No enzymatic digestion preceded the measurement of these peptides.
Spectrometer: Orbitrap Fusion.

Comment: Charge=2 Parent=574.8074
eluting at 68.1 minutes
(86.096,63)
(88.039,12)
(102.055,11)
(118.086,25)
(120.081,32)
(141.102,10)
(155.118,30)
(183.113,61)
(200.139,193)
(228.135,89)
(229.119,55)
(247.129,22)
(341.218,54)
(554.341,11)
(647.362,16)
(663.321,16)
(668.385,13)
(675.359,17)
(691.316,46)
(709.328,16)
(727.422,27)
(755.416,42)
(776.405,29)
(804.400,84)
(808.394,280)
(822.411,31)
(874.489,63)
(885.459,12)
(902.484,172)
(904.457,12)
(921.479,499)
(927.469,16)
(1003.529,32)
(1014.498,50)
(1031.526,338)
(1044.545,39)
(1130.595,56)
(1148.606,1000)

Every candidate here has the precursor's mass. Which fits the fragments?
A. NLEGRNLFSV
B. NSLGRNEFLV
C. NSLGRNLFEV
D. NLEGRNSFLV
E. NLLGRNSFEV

Answer: E
b and y ions matched to peaks: 4 for A, 2 for B, 5 for C, 4 for D and 11 for E.

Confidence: secure
Fragment assignments: 86.096 = Imm-L/I; 102.055 = Imm-E; 118.086 = y1; 120.081 = Imm-F; 200.139 = a2; 228.135 = b2; 229.119 = y2-H2O; 247.129 = y2; 341.218 = b3; 554.341 = b5; 668.385 = b6; 727.422 = a7; 755.416 = b7; 808.394 = y7; 874.489 = a8; 885.459 = b8-NH3; 902.484 = b8; 904.457 = y8-NH3; 921.479 = y8; 1003.529 = a9; 1014.498 = b9-NH3; 1031.526 = b9; 1148.606 = precursor